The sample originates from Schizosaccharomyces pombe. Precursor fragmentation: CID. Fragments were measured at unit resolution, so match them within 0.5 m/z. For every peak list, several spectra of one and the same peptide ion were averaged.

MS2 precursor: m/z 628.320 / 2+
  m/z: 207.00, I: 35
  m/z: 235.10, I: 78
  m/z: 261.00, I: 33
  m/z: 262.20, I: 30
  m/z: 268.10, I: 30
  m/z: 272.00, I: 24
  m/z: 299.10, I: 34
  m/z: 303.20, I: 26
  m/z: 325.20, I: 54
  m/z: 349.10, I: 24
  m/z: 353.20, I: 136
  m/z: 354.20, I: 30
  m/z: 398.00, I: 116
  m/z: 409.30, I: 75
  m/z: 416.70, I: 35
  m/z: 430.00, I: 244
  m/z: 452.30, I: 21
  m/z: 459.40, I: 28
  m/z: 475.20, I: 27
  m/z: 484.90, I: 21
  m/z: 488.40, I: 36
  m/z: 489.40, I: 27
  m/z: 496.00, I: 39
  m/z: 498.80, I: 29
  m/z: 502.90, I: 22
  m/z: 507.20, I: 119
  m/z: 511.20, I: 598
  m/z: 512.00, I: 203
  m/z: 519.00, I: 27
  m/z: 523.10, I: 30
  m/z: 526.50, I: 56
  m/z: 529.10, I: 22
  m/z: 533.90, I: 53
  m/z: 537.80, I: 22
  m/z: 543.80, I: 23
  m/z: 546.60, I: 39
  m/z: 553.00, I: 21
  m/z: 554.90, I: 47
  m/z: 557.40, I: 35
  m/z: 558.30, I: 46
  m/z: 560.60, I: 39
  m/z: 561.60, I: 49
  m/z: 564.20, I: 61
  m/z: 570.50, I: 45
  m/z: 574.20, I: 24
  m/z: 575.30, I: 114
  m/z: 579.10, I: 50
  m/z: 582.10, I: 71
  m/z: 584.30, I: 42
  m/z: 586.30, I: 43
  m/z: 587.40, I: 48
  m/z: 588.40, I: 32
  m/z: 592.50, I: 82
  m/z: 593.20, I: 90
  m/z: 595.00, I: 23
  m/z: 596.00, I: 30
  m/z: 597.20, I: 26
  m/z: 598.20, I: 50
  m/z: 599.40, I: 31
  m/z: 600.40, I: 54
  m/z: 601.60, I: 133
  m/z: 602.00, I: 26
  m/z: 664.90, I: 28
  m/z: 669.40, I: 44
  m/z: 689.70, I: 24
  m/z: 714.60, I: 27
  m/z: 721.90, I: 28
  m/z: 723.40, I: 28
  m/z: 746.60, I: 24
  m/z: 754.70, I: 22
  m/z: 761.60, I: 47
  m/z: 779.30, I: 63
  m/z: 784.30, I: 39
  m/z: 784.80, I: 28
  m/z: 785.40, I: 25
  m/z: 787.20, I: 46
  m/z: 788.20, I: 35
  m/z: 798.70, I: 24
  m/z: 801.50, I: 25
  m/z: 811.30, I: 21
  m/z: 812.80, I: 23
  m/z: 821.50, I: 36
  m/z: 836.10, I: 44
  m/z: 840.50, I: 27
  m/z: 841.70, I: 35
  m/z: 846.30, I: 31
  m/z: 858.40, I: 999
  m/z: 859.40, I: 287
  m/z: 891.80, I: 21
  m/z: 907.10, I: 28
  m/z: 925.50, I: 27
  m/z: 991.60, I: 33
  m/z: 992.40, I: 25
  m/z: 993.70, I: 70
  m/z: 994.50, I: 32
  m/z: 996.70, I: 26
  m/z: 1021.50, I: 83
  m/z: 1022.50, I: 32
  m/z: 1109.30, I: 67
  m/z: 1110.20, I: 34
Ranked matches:
1) AYYPSSQQALK | very high
Modifications: none
Intensity explained: 44%
Bonds covered: 4 of 10
Order not fixed by the main ion series: P4-S5, S6-K11
Peak assignments: {"858.40": "y8", "430.00": "y8++", "1021.50": "y9", "511.20": "y9++", "593.20": "y10++", "235.10": "b2", "398.00": "b3", "582.10": "b5", "564.20": "b5-H2O", "779.30": "b7-H2O", "207.00": "a2", "859.40": "y8 M+1", "1022.50": "y9 M+1"}